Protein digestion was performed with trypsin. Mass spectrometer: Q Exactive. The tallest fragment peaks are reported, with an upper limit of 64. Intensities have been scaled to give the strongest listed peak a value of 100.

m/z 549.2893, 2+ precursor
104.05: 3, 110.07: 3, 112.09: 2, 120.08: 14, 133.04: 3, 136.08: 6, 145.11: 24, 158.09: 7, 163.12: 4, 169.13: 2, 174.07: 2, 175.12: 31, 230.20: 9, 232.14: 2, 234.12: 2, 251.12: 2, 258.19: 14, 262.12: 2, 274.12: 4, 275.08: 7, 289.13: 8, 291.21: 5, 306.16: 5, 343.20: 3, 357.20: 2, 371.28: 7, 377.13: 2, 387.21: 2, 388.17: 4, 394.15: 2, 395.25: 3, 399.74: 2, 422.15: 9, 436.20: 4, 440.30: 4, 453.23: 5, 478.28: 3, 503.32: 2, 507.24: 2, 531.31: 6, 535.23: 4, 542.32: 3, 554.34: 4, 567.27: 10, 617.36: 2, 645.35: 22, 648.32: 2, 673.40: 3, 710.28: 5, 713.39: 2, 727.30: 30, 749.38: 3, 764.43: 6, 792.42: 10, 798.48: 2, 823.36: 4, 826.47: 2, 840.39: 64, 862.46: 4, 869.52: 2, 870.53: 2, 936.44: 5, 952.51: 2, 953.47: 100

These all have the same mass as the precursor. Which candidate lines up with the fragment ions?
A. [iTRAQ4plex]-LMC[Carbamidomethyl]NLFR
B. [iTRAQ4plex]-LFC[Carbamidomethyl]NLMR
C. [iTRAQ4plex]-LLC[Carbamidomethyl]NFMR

Choice C ([iTRAQ4plex]-LLC[Carbamidomethyl]NFMR).

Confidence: almost certain
Ions assigned: y6 = 840.39, y1 = 175.12, y5 = 727.30, whole tag = 145.11, b4 = 645.35, b1 = 258.19, Imm-F = 120.08, y4 = 567.27, b5 = 792.42, int C[Carbamidomethyl]NF = 422.15, a1 = 230.20, y2-NH3 = 289.13, y1-NH3 = 158.09, int C[Carbamidomethyl]N = 275.08, b2 = 371.28, a5 = 764.43, b3 = 531.31, y5-NH3 = 710.28, y2 = 306.16, y3 = 453.23, y3-NH3 = 436.20, int LC[Carbamidomethyl]NF = 535.23, int LC[Carbamidomethyl]N = 388.17, int LC[Carbamidomethyl] = 274.12, y6-NH3 = 823.36, Imm-M = 104.05, Imm-C(cam) = 133.04, int NF = 262.12, a4 = 617.36, a3 = 503.32, Imm-R-NH3 = 112.09, int NF-CO = 234.12